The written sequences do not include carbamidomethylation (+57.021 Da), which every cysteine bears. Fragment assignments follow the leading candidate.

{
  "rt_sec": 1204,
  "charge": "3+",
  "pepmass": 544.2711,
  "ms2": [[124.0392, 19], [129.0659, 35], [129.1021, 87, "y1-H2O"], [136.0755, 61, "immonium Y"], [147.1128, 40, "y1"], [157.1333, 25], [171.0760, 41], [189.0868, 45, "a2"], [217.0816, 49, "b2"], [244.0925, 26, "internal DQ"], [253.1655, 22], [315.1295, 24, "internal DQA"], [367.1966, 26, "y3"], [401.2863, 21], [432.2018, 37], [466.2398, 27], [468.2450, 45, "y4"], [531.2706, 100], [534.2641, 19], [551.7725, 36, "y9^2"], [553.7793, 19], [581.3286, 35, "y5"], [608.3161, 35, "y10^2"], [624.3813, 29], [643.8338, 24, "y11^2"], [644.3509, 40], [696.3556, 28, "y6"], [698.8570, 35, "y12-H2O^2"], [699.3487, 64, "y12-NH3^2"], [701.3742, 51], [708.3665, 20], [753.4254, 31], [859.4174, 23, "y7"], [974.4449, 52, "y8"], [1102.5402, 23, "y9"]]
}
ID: TDQAIKDYDLTGYK
P(correct): 99%
Other contenders: none close
Modified residues: none
Formula: C72H111N17O26
Intensity explained: 59%
Cleavages seen: 11 of 13
Observed mass: 1629.791 Da
Order taken from the database: T1-D2, G12-Y13

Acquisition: Metaproteomic analysis of biological traces recovered from historical garments to identify proteins from humans, microbes and other organisms. Thirteen textile samples were analysed. Recorded for this sample: material: biological traces on historical clothing; extract: SDS-PAGE single band, trypsin digest. Enzyme: trypsin. Mass spectrometer used: Orbitrap Astral.